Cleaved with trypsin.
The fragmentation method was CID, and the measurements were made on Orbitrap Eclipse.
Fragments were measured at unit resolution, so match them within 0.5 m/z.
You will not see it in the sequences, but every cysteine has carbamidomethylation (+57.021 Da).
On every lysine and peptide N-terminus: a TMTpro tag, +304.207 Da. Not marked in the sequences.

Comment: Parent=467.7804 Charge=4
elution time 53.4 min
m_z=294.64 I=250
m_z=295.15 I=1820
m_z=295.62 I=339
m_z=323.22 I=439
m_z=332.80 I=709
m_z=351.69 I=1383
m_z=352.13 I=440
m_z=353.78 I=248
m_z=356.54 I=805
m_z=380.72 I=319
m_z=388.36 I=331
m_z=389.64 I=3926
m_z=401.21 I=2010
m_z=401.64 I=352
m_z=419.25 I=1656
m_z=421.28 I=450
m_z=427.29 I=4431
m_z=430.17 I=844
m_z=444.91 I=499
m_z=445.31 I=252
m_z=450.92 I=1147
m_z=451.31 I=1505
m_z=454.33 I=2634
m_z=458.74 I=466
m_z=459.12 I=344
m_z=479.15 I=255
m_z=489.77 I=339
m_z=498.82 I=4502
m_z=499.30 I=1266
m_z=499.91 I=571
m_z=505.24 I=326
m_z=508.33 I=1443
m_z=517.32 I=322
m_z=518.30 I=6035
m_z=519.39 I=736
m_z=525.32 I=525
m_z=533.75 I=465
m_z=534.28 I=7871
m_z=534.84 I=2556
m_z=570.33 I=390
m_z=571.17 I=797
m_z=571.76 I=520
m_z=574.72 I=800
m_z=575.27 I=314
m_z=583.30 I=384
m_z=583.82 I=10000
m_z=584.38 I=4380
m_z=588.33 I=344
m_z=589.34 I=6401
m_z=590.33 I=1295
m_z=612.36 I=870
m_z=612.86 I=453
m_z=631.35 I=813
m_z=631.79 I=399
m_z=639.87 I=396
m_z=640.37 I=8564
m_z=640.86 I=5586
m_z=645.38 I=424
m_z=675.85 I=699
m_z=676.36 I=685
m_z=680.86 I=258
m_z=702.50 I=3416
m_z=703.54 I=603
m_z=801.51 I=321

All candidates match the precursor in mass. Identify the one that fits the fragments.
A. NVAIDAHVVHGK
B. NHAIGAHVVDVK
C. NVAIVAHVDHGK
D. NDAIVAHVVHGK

Select C (NVAIVAHVDHGK).

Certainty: 0.99
Fragment ions: 295.15 -> b3 2+ | 351.69 -> b4 2+ | 356.54 -> y7 3+ | 389.64 -> y8 3+ | 401.21 -> b5 2+ | 419.25 -> b1 | 427.29 -> y9 3+ | 430.17 -> y5 2+ | 450.92 -> y10 3+ | 451.31 -> y1 | 454.33 -> b10 3+ | 498.82 -> y6 2+ | 508.33 -> y2 | 518.30 -> b2 | 519.39 -> b2 M+1 | 534.28 -> y7 2+ | 583.82 -> y8 2+ | 589.34 -> b3 | 590.33 -> b3 M+1 | 612.36 -> b9 2+ | 631.35 -> y9-H2O 2+ | 640.37 -> y9 2+ | 645.38 -> y3 | 675.85 -> y10 2+ | 680.86 -> b10 2+ | 702.50 -> b4 | 703.54 -> b4 M+1 | 801.51 -> b5